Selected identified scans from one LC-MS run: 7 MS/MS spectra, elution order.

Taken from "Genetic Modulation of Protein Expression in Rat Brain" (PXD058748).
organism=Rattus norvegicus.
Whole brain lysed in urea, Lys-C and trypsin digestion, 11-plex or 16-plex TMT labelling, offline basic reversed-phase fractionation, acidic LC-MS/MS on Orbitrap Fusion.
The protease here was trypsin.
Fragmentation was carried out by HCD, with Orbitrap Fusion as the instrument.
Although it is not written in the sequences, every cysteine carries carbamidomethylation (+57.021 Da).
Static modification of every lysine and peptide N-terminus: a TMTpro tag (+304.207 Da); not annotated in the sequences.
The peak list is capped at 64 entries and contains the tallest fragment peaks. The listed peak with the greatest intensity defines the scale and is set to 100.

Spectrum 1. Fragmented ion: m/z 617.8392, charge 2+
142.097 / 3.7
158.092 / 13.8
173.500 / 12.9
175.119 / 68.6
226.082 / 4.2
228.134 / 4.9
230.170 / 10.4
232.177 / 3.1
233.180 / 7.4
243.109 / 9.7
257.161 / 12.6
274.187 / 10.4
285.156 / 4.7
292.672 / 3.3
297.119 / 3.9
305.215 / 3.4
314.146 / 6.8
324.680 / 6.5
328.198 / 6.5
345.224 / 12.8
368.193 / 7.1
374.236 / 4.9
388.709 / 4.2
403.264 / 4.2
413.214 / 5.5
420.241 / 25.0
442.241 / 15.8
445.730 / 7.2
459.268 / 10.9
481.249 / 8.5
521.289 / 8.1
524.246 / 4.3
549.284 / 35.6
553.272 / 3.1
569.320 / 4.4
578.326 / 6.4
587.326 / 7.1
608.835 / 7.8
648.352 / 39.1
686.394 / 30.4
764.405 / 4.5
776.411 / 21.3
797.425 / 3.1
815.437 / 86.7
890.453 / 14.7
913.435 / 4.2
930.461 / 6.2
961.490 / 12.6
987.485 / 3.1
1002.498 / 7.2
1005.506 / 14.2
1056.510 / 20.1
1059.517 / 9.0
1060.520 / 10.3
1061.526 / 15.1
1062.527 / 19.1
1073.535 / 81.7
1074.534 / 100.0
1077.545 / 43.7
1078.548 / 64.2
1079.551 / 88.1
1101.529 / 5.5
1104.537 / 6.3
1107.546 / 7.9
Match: DEVQNAVR
Est. probability: 99%
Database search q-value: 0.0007
Peak identities: y7 (815.44), y1 (175.12), b3 (648.35), b2 (549.28), y6 (686.39), b1 (420.24), b4 (776.41), y4-NH3 (442.24), b5 (890.45), y1-NH3 (158.09), y3 (345.22), b6 (961.49), y2-NH3 (257.16), y4 (459.27), y2 (274.19), internal-QN (243.11), a2 (521.29), precursor-H2O(2+) (608.84), y5 (587.33), internal-QNA (314.15), y3-NH3 (328.20), internal-VQNA (413.21), internal-VQ (228.13), internal-NAV (285.16), intact tag (305.22), y7-H2O (797.43)

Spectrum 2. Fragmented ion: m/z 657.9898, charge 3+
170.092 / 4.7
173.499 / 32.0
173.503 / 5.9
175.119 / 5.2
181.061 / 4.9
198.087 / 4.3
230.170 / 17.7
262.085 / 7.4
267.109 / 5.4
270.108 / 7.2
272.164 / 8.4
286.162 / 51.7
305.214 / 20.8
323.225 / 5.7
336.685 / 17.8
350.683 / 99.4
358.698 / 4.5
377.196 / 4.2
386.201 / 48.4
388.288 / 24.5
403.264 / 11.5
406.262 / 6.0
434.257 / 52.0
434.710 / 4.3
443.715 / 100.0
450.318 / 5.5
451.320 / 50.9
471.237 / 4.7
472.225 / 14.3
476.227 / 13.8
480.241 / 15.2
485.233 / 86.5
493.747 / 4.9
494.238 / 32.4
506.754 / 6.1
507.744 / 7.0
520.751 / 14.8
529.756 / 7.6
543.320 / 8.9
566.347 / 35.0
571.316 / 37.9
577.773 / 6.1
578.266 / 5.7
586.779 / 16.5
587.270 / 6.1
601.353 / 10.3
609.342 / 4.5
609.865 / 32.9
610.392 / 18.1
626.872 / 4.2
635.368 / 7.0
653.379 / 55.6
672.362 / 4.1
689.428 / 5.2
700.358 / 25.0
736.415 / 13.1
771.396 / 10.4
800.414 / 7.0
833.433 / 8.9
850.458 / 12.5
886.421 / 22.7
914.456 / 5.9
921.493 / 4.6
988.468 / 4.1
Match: EHEADTANM(+15.99)SDK
Est. probability: 99%
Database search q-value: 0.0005
Source protein: N(alpha)-acetyltransferase 15, NatA auxiliary subunit (Naa15, D3ZD89)
Peak identities: b5(2+) (443.72), b3(2+) (350.68), b6-H2O(2+) (485.23), y3 (653.38), b1 (434.26), b2(2+) (286.16), y1 (451.32), b4(2+) (386.20), b2 (571.32), y2 (566.35), b6(2+) (494.24), b3 (700.36), b5 (886.42), intact tag (305.21), b8(2+) (586.78), b7-H2O(2+) (520.75), y4-CH4SO (736.42), y5-CH4SO (850.46), b4 (771.40), a2 (543.32), b7(2+) (529.76), internal-NM(+15.99) (262.09), y3-H2O (635.37), y4 (800.41), b8-H2O(2+) (577.77), a1 (406.26), y5 (914.46), b8-NH3(2+) (578.27), internal-HE (267.11), y6-CH4SO (921.49), b5-H2O(2+) (434.71), b4-H2O(2+) (377.20), a3 (672.36)

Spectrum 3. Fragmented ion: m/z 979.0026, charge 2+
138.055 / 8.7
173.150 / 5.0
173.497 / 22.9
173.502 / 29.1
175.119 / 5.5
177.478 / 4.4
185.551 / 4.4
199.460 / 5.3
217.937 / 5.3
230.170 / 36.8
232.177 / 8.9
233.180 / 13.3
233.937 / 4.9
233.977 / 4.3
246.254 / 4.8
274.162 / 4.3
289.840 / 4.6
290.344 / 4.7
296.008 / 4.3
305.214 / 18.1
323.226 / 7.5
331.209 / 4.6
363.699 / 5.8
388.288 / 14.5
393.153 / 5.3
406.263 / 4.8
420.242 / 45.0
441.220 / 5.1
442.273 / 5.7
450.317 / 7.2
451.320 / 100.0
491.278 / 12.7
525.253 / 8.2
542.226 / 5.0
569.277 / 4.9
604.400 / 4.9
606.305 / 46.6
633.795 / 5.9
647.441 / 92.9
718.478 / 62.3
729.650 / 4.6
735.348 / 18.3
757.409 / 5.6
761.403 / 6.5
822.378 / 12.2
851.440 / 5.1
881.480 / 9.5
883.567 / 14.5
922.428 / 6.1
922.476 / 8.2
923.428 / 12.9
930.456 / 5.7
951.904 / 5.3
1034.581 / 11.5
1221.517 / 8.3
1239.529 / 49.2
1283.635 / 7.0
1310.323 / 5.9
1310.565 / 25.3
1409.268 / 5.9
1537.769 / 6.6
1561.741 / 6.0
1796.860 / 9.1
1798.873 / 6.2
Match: DADESTGSGDAPVK
Est. probability: 99%
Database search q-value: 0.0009
Source protein: Calmegin (Clgn, D3ZFS2)
Peak identities: y1 (451.32), y3 (647.44), y4 (718.48), b10 (1239.53), b3 (606.31), b1 (420.24), b11 (1310.57), b4 (735.35), intact tag (305.21), b6 (923.43), b2 (491.28), b5 (822.38), y8 (1034.58), b10-H2O (1221.52), y13 (1537.77)

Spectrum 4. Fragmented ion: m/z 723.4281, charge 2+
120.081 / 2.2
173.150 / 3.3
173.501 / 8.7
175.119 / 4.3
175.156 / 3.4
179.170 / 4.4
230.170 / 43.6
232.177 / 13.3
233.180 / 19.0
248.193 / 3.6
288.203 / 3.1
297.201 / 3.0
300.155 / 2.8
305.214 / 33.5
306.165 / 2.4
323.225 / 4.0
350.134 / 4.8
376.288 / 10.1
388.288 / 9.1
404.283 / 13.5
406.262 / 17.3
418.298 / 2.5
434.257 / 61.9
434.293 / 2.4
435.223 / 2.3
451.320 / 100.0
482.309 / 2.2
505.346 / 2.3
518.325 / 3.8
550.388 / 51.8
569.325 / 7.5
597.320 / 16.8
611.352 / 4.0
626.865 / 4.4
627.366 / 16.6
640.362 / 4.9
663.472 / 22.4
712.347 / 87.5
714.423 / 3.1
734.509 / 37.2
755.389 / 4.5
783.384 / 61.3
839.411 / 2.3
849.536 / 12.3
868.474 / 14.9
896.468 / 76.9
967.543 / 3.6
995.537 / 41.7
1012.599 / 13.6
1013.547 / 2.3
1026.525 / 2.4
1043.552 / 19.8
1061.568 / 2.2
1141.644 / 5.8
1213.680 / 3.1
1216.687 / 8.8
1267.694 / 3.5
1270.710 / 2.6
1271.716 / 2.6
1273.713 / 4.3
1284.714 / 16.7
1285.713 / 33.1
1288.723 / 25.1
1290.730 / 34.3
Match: EYDALVK
Est. probability: 99%
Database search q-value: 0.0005
Peak identities: y1 (451.32), b3 (712.35), b5 (896.47), b1 (434.26), b4 (783.38), y2 (550.39), b6 (995.54), y4 (734.51), intact tag (305.21), y3 (663.47), a1 (406.26), b2 (597.32), a5 (868.47), y6 (1012.60), y5 (849.54), a2 (569.33), internal-YDA (350.13), a4 (755.39), a6 (967.54), precursor-H2O(2+) (714.42), internal-DAL (300.16), y1-NH3 (434.29)

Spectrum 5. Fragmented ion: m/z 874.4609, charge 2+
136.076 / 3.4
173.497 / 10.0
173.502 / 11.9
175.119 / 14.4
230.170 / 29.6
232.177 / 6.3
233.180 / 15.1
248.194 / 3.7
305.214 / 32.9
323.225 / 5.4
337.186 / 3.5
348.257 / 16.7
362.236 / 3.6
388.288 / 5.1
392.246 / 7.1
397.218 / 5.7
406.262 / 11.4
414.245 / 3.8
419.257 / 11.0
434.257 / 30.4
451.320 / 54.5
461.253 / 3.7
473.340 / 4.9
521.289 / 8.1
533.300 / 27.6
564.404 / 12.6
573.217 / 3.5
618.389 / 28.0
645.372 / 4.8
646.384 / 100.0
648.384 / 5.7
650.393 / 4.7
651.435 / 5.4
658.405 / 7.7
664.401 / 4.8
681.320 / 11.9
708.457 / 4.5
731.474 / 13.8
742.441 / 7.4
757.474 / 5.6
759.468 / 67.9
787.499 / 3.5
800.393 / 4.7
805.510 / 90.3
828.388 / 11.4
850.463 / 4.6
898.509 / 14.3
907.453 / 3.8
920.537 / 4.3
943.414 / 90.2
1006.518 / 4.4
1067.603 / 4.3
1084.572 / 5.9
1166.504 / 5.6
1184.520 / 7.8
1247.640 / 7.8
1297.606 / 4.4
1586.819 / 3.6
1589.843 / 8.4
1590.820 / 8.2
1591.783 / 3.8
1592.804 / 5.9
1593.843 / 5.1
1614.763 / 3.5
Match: ESCFDPGSIK
Est. probability: 99%
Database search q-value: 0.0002
Source protein: CUB and Sushi multiple domains 2 (Csmd2, A0ABK0LJ80)
Peak identities: y5 (805.51), b5 (943.41), y1 (451.32), intact tag (305.21), b1 (434.26), y2 (564.40), b3 (681.32), b4 (828.39), a1 (406.26), b2 (521.29), b8 (1184.52), b8-H2O (1166.50), y3 (651.44), a4 (800.39), y4 (708.46), b9 (1297.61), y7 (1067.60), y6 (920.54), y5-H2O (787.50)

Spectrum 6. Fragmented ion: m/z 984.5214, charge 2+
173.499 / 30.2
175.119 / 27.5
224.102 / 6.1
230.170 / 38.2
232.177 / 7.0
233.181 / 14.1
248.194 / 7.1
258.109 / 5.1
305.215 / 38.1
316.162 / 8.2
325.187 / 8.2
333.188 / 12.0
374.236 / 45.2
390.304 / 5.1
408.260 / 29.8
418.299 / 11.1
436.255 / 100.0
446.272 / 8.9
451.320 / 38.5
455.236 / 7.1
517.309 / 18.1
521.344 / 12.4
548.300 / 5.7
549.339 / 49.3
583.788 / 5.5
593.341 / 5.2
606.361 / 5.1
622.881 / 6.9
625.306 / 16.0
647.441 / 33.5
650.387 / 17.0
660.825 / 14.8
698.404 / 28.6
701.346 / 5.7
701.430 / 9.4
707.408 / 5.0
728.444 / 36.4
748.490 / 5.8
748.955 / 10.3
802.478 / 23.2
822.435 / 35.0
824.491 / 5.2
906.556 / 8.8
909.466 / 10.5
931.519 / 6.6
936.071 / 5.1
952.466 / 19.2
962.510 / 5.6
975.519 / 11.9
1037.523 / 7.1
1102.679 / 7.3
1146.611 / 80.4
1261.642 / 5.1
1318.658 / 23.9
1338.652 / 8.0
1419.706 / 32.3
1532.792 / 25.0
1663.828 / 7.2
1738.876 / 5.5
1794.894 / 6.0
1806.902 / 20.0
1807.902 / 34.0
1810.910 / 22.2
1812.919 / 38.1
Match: MITGDSQETAIAIASR
Est. probability: 99%
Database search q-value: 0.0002
Source protein: Calcium-transporting ATPase type 2C member 1 (Atp2c1, Q64566)
Peak identities: b1 (436.26), y11 (1146.61), b2 (549.34), intact tag (305.22), b5 (822.44), y14 (1419.71), a1 (408.26), y1 (175.12), y15 (1532.79), y13 (1318.66), y8 (802.48), y5 (517.31), b3 (650.39), a2 (521.34), y3 (333.19), precursor-H2O(2+) (975.52), b6 (909.47), y7 (701.43), y4 (446.27), y3-NH3 (316.16), b10 (1338.65), b7 (1037.52), y9 (931.52), y14-H2O(2+) (701.35), y12 (1261.64), internal-QE (258.11), b4 (707.41)

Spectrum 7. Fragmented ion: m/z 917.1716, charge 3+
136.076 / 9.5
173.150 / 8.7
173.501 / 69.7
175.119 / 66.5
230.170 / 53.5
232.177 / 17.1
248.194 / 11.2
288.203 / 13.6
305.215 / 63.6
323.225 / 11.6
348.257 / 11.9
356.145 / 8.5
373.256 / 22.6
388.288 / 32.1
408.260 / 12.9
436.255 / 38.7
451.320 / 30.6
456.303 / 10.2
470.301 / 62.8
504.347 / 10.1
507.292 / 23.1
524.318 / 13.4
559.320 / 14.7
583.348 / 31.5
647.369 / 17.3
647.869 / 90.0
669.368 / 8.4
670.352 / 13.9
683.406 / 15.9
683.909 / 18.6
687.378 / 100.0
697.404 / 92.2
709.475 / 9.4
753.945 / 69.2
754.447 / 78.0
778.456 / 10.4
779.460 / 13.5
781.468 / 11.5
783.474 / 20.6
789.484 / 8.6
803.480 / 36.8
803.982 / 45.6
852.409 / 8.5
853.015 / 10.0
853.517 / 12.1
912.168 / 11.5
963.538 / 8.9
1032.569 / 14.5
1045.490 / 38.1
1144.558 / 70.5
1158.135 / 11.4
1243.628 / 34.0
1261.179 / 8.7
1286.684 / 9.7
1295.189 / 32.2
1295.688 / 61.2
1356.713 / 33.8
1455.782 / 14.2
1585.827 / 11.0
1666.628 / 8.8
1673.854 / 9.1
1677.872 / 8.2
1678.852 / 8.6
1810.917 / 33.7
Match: MAKPEEVLVVENDQGEVVR
Est. probability: 99%
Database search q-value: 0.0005
Source protein: Exportin-1 (Xpo1, Q80U96)
Peak identities: y6 (687.38), b7(2+) (697.40), b6(2+) (647.87), b8(2+) M+1 (754.45), y10 (1144.56), b8(2+) (753.95), y1 (175.12), intact tag (305.22), b3(2+) (470.30), b9(2+) M+1 (803.98), b1 (436.26), y9 (1045.49), b9(2+) (803.48), y11 (1243.63), y12 (1356.71), y16 (1810.92), b5(2+) (583.35), b2 (507.29), y3 (373.26), y5 (559.32), y13 (1455.78), y6-NH3 (670.35), a1 (408.26), b10(2+) M+1 (853.52), internal-AK (504.35), b10(2+) (853.02), internal-PEE (356.15), y6-H2O (669.37)